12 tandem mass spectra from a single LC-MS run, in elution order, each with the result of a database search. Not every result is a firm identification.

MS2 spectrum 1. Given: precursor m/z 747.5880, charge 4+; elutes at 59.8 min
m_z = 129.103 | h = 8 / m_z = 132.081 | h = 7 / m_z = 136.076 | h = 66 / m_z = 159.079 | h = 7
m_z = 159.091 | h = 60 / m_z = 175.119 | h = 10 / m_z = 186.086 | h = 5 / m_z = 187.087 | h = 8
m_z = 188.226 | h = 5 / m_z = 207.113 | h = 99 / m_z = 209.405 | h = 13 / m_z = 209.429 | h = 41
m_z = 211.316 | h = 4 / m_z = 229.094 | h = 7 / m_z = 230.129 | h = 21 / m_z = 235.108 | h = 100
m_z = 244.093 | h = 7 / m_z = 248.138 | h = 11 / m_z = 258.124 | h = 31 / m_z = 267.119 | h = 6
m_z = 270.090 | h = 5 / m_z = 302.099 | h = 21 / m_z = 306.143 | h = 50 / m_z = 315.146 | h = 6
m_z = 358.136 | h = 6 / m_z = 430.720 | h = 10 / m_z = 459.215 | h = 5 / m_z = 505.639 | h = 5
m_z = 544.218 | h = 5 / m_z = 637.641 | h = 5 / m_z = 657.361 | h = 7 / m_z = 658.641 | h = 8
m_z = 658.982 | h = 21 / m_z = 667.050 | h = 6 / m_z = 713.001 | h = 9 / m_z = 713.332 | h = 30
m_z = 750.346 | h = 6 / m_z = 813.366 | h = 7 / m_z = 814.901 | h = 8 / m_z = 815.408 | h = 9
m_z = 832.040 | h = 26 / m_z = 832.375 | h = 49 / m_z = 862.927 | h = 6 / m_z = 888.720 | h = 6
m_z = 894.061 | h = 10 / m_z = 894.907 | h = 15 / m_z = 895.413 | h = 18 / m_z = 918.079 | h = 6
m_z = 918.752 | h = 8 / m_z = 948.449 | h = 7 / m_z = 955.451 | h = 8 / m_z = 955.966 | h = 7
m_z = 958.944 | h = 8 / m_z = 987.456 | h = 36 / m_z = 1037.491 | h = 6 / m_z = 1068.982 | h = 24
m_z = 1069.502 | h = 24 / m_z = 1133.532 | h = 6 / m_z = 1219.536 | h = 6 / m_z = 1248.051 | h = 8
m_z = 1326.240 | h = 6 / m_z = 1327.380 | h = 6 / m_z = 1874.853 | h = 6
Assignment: AYAWGGNEYGQC[Carbamidomethyl]GEEPLKDEM[Oxidation]GRPVR selected as M+2
Confidence: medium
Runners-up: AYAWGGN[Deamidated]EYGQC[Carbamidomethyl]GEEPLKDEM[Oxidation]GRPVR selected as M+1 (very low)
A deamidated peptide is hard to tell from a heavier isotope of the unmodified one.
Interpreted peaks (best match): 175.119 (y1), 430.720 (y7²⁺), 657.361 (y11²⁺), 814.901 (y14²⁺), 894.907 (y15²⁺), 958.944 (y16²⁺), 987.456 (y17²⁺), 658.641 (y17³⁺), 1068.982 (y18²⁺), 713.001 (y18³⁺), 1133.532 (y19²⁺), 832.040 (y22³⁺), 894.061 (y23³⁺), 235.108 (b2), 306.143 (b3), 207.113 (a2), 186.086 (int(GQ)), 229.094 (int(GGN)), 230.129 (int(AW-CO)), 244.093 (int(NE)), 258.124 (int(AW)), 315.146 (int(AWG)), 358.136 (int(GGNE)), 136.076 (Imm-Y), 159.091 (Imm-W), 713.332 (y18³⁺+i), 815.408 (y14²⁺+i), 832.375 (y22³⁺+i), 895.413 (y15²⁺+i)

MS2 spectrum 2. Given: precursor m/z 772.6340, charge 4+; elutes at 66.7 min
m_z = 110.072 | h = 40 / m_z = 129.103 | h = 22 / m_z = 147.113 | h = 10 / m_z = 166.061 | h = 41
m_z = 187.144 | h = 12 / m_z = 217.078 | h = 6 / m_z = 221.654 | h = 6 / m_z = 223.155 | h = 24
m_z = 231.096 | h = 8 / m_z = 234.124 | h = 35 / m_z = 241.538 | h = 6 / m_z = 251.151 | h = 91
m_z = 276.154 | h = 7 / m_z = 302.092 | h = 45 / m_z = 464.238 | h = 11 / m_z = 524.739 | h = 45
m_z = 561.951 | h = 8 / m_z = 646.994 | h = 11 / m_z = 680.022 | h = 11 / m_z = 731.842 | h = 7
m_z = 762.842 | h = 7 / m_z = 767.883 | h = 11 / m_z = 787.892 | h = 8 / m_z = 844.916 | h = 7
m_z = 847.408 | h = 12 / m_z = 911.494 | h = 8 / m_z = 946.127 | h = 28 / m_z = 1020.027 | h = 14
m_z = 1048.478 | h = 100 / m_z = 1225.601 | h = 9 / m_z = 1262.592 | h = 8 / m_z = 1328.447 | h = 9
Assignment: IHSDALTEKLEEAHHLNVPSGVEDSTEK selected as M+2
Confidence: medium
Runners-up: IHSDALTEKLEEAHHLN[Deamidated]VPSGVEDSTEK selected as M+1 (very low)
A deamidated peptide is hard to tell from a heavier isotope of the unmodified one.
Interpreted peaks (best match): 147.113 (y1), 276.154 (y2), 464.238 (y4), 1048.478 (y10), 524.739 (y10²⁺), 251.151 (b2), 787.892 (b14²⁺), 646.994 (b17³⁺), 680.022 (b18³⁺), 129.103 (y1-H2O), 847.408 (b15-H2O²⁺), 223.155 (a2), 767.883 (precursor-NH3⁴⁺), 231.096 (int(TE)), 110.072 (Imm-H)

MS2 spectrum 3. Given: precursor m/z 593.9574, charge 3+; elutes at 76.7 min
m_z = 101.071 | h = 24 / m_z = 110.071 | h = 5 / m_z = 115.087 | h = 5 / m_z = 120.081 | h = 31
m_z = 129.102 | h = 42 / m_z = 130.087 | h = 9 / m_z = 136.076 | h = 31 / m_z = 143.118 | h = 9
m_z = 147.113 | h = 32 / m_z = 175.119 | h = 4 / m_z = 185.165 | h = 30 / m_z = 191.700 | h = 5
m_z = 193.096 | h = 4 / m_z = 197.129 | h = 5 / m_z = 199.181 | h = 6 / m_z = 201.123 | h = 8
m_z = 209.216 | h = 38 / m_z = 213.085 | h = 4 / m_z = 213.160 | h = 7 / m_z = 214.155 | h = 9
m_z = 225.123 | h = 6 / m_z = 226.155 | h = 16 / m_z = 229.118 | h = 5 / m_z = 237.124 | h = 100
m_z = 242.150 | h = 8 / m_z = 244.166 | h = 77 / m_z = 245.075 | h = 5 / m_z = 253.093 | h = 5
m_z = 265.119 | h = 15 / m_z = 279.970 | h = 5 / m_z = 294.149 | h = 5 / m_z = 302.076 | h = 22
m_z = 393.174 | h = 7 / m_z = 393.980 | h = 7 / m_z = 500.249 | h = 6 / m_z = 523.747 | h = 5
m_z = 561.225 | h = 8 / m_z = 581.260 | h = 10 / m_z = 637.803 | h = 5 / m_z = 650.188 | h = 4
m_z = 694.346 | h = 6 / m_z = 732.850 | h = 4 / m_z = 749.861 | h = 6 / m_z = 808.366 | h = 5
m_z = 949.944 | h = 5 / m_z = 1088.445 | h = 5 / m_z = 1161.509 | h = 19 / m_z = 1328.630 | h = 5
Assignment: TYQLLN[Deamidated]SDDHANFLK
Confidence: fairly high
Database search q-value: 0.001
Interpreted peaks: 147.113 (y1), 523.747 (y9²⁺), 1161.509 (y10), 581.260 (y10²⁺), 637.803 (y11²⁺), 694.346 (y12²⁺), 265.119 (b2), 393.174 (b3), 129.102 (y1-H2O), 130.087 (y1-NH3), 749.861 (y13-NH3²⁺), 808.366 (b14-H2O²⁺), 237.124 (a2), 201.123 (int(LN[Deamidated]-CO)), 214.155 (int(QL-CO)), 229.118 (int(LN[Deamidated])), 242.150 (int(QL)), 253.093 (int(DH)), 101.071 (Imm-Q), 110.071 (Imm-H), 120.081 (Imm-F), 136.076 (Imm-Y)

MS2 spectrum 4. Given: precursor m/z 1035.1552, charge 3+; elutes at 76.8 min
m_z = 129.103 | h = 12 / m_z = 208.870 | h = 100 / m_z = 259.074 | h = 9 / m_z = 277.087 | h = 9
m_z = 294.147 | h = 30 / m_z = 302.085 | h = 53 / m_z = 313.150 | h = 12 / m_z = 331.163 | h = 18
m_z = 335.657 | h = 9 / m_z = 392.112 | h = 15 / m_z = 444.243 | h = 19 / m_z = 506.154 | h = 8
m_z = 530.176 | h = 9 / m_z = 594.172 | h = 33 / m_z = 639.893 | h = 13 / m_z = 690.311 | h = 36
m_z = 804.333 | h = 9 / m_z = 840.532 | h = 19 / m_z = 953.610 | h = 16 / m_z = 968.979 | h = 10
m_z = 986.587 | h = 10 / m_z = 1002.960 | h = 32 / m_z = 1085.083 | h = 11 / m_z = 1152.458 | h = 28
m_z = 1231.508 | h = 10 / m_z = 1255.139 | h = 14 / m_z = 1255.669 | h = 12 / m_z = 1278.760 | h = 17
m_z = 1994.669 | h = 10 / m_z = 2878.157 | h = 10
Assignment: M[Oxidation]EDSDPEDGIQGSSGSTDPEVLPQNLLKK selected as M+1
Confidence: low
Interpreted peaks: 840.532 (y7), 953.610 (y8), 1278.760 (y11), 639.893 (y11²⁺), 1255.139 (y24²⁺), 277.087 (b2), 392.112 (b3), 594.172 (b5), 129.103 (y1-H2O), 259.074 (b2-H2O), 530.176 (b5-CH4SO)

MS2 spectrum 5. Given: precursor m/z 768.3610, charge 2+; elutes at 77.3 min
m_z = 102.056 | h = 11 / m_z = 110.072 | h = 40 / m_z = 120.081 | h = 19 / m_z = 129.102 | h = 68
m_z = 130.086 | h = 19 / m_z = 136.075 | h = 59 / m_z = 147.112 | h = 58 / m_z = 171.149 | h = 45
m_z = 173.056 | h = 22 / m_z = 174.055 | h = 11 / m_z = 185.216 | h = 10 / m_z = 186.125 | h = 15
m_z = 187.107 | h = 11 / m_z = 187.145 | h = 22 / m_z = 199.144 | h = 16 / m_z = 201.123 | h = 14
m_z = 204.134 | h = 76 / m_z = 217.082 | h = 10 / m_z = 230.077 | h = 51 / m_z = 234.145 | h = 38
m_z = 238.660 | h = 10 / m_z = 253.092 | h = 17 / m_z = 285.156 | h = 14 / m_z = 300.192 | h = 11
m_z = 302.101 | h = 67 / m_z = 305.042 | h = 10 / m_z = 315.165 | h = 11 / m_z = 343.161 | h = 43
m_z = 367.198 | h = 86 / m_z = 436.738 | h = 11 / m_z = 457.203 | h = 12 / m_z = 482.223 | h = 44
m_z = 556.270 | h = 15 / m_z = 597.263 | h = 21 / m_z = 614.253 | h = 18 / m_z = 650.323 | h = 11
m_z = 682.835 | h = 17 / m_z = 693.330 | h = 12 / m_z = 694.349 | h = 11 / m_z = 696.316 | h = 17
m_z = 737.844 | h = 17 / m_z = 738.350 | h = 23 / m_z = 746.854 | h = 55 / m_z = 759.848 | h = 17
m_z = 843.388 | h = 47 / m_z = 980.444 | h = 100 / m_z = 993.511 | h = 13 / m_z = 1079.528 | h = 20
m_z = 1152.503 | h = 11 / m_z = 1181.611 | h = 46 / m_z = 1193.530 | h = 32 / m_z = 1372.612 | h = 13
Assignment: [Carbamyl]-EGLNVHFVDDYGK
Confidence: fairly high
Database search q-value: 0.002
Interpreted peaks: 147.112 (y1), 204.134 (y2), 367.198 (y3), 482.223 (y4), 696.316 (y6), 843.388 (y7), 980.444 (y8), 173.056 (b1), 230.077 (b2), 343.161 (b3), 457.203 (b4), 556.270 (b5), 693.330 (b6), 129.102 (y1-H2O), 130.086 (y1-NH3), 186.125 (y2-H2O), 187.107 (y2-NH3), 1152.503 (b10-NH3), 315.165 (a3), 759.848 (precursor-NH3²⁺), 285.156 (int(GLN)), 102.056 (Imm-E), 110.072 (Imm-H), 120.081 (Imm-F), 136.075 (Imm-Y)

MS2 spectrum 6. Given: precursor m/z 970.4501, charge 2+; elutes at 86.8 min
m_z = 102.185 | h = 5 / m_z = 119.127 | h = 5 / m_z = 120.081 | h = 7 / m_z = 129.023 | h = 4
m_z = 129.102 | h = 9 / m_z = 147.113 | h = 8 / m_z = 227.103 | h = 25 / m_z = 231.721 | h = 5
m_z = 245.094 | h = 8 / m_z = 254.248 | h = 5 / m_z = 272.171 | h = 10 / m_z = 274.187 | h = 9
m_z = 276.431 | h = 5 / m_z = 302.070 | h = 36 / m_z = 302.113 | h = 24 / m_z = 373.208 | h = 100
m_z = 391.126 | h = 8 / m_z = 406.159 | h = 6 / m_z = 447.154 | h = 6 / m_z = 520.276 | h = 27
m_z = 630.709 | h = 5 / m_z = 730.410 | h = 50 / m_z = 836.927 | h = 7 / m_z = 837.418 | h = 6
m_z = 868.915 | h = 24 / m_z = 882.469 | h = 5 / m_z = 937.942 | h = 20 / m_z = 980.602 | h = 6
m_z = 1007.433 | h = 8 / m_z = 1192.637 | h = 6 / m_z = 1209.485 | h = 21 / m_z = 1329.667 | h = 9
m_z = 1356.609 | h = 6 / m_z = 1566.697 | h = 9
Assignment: SDPM[Oxidation]YHSFIDPIFPEK selected as M+1
Confidence: high
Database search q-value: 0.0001
Interpreted peaks: 147.113 (y1), 373.208 (y3), 520.276 (y4), 730.410 (y6), 1192.637 (y10), 1329.667 (y11), 868.915 (y14²⁺), 447.154 (b4), 1209.485 (b10), 1566.697 (b13), 129.102 (y1-H2O), 836.927 (y14-CH4SO²⁺), 227.103 (int(PE)), 245.094 (int(PM[Oxidation])), 120.081 (Imm-F)

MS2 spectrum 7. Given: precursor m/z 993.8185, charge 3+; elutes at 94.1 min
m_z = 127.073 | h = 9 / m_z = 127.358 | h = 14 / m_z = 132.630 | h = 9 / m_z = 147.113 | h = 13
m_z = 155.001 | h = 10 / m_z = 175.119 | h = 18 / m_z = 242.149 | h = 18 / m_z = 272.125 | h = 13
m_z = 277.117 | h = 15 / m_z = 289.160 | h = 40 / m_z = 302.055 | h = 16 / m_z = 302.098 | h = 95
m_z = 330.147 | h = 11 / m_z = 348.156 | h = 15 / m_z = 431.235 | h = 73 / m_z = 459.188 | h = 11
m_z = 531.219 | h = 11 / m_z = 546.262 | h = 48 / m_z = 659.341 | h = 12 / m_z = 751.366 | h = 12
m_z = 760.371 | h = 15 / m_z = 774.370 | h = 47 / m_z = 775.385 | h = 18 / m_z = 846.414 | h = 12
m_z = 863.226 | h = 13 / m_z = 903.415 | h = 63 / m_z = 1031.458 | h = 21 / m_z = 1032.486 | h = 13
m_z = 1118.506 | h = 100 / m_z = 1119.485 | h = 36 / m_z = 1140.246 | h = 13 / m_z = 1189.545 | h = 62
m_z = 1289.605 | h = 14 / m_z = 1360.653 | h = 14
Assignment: EFAEAIDSVSDKGVAVAVASQEDIDAANR selected as M+2
Confidence: fairly high
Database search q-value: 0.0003
Interpreted peaks: 175.119 (y1), 289.160 (y2), 431.235 (y4), 546.262 (y5), 659.341 (y6), 774.370 (y7), 903.415 (y8), 1031.458 (y9), 1118.506 (y10), 1189.545 (y11), 277.117 (b2), 348.156 (b3), 760.371 (b15²⁺), 330.147 (b3-H2O), 459.188 (b4-H2O), 751.366 (b15-H2O²⁺), 242.149 (int(AVA)), 272.125 (int(AEA))

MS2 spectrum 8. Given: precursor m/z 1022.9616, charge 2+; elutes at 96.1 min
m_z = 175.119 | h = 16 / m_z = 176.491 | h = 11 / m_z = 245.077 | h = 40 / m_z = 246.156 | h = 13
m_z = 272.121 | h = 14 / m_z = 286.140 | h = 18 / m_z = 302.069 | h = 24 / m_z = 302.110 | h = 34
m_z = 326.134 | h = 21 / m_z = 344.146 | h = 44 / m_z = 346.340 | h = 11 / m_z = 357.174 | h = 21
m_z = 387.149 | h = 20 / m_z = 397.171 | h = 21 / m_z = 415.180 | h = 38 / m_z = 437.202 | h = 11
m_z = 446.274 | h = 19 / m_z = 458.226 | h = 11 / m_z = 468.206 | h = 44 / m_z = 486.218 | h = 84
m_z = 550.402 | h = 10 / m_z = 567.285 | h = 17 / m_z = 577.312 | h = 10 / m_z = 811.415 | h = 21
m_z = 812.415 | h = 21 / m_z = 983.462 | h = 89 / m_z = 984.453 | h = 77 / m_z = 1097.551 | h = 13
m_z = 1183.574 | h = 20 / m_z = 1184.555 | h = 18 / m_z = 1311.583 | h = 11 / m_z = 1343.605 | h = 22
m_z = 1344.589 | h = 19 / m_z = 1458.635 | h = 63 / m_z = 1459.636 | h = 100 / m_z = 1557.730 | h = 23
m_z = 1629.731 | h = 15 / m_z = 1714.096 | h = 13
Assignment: EDVAAVDC[Carbamidomethyl]SIGDAYMSLAR selected as M+2
Confidence: high
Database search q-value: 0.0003
Interpreted peaks: 175.119 (y1), 246.156 (y2), 446.274 (y4), 577.312 (y5), 811.415 (y7), 983.462 (y9), 1183.574 (y11), 1343.605 (y12), 1458.635 (y13), 245.077 (b2), 344.146 (b3), 415.180 (b4), 486.218 (b5), 326.134 (b3-H2O), 397.171 (b4-H2O), 468.206 (b5-H2O), 567.285 (b6-H2O), 458.226 (a5), 286.140 (int(DVA)), 357.174 (int(DVAA)), 812.415 (y7+i), 1459.636 (y13+i)

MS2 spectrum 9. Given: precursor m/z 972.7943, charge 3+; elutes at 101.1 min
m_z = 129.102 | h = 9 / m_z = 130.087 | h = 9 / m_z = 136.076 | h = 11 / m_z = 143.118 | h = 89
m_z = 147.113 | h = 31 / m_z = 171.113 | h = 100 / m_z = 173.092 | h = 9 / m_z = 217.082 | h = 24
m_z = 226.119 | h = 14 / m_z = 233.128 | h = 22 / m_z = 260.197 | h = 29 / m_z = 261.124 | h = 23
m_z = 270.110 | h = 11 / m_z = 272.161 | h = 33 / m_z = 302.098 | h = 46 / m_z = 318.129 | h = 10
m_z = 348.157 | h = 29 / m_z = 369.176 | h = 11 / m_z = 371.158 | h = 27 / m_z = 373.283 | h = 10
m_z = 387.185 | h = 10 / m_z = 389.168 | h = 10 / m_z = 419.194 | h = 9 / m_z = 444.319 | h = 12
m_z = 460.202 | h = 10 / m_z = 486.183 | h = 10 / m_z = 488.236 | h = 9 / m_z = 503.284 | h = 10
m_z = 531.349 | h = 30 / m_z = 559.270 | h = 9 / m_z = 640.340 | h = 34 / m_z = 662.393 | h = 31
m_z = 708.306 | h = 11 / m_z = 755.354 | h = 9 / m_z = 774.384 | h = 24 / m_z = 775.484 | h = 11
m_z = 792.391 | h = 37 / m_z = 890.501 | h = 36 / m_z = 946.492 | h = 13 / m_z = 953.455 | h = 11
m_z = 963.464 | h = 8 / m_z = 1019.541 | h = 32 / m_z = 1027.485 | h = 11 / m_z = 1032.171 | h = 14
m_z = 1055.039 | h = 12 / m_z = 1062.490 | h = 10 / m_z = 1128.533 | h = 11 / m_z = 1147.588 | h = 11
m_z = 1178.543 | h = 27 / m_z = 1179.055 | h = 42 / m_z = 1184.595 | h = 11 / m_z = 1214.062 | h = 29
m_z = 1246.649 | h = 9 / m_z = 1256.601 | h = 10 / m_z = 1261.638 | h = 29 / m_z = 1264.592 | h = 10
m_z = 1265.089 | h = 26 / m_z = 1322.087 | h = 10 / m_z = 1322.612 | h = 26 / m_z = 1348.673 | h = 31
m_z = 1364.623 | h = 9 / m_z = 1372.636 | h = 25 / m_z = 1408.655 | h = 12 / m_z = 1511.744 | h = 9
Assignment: VATDTATMAFHEQYSNQEDLMSALLK selected as M+2
Confidence: high
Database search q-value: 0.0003
Interpreted peaks: 147.113 (y1), 260.197 (y2), 373.283 (y3), 444.319 (y4), 531.349 (y5), 662.393 (y6), 775.484 (y7), 890.501 (y8), 1019.541 (y9), 1147.588 (y10), 1261.638 (y11), 1348.673 (y12), 1511.744 (y13), 953.455 (y16²⁺), 1062.490 (y18²⁺), 1178.543 (y20²⁺), 1214.062 (y21²⁺), 1264.592 (y22²⁺), 1322.087 (y23²⁺), 1372.636 (y24²⁺), 171.113 (b2), 272.161 (b3), 387.185 (b4), 488.236 (b5), 559.270 (b6), 129.102 (y1-H2O), 130.087 (y1-NH3), 369.176 (b4-H2O), 1128.533 (b11-H2O), 143.118 (a2), 173.092 (int(AT)), 217.082 (int(TD)), 318.129 (int(TDT)), 389.168 (int(ATDT)), 136.076 (Imm-Y), 1265.089 (y22²⁺+i)

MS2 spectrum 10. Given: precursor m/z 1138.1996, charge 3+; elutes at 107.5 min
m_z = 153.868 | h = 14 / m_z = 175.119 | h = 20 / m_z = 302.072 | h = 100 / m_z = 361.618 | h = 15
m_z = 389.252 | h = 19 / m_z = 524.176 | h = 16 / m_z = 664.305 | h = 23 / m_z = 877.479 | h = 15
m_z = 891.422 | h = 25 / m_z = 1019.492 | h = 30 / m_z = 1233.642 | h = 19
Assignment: AC[Carbamidomethyl]YEEMPLQELQATQEQQTIQNLC[Carbamidomethyl]DTLR selected as M+2
Confidence: fairly high
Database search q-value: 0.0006
Interpreted peaks: 175.119 (y1), 389.252 (y3), 664.305 (y5), 891.422 (y7), 1019.492 (y8), 1233.642 (y10), 524.176 (b4)

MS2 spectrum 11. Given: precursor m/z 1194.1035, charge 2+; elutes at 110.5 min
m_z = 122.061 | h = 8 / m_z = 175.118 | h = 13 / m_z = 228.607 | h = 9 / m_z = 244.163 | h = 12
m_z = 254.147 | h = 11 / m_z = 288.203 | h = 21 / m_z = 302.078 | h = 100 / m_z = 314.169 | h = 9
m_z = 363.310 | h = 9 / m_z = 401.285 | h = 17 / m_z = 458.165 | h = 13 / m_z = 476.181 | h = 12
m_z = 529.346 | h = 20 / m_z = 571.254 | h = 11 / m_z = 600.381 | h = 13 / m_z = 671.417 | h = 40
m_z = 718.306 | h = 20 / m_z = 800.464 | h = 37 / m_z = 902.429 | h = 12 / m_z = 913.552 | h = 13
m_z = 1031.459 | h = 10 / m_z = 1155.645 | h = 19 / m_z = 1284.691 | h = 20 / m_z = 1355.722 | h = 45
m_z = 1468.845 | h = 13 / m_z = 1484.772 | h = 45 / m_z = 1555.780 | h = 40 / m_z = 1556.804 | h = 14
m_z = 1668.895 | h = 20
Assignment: DGMTALELAEAENQLEAAQIIR selected as M+1
Confidence: high
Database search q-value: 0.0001
Interpreted peaks: 175.118 (y1), 288.203 (y2), 401.285 (y3), 529.346 (y4), 600.381 (y5), 671.417 (y6), 800.464 (y7), 913.552 (y8), 1155.645 (y10), 1284.691 (y11), 1355.722 (y12), 1484.772 (y13), 1668.895 (y15), 476.181 (b5), 718.306 (b7), 902.429 (b9), 1031.459 (b10), 458.165 (b5-H2O), 571.254 (b6-H2O), 314.169 (int(ALE))

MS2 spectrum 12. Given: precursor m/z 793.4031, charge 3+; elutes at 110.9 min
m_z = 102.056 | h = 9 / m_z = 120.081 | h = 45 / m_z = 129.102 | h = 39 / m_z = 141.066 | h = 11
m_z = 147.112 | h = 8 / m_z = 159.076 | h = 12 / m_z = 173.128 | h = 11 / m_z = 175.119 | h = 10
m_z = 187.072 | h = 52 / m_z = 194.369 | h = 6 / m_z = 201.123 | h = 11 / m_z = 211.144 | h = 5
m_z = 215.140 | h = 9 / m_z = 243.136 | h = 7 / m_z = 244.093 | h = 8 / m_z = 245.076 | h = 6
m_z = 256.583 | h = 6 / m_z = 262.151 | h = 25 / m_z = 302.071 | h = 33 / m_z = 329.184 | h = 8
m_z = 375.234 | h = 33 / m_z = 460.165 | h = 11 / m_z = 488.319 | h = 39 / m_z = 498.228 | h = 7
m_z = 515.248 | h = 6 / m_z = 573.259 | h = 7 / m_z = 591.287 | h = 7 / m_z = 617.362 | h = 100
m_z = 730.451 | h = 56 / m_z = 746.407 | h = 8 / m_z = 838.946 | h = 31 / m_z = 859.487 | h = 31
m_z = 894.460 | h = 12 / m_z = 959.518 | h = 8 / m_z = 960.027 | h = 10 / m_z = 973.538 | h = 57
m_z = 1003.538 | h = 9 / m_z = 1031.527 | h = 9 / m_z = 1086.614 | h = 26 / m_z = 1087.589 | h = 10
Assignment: ADEGSLQGEKEFLNEIELLSR selected as M+1
Confidence: high
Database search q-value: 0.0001
Interpreted peaks: 175.119 (y1), 262.151 (y2), 375.234 (y3), 488.319 (y4), 617.362 (y5), 730.451 (y6), 859.487 (y7), 973.538 (y8), 1086.614 (y9), 838.946 (y14²⁺), 959.518 (y16²⁺), 187.072 (b2), 460.165 (b5), 573.259 (b6), 894.460 (y15-NH3²⁺), 159.076 (a2), 173.128 (int(SL-CO)), 201.123 (int(SL)), 215.140 (int(EI-CO)), 243.136 (int(EI)), 244.093 (int(NE)), 245.076 (int(DE)), 329.184 (int(SLQ)), 102.056 (Imm-E), 120.081 (Imm-F), 960.027 (y16²⁺+i)

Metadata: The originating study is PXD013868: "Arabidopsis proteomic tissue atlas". The sample is from Arabidopsis thaliana. Recorded for this sample: strain: Columbia-0; genotype: wild type. The enzyme used for digestion was trypsin. MS2 spectra: HCD, acquired on Q Exactive HF.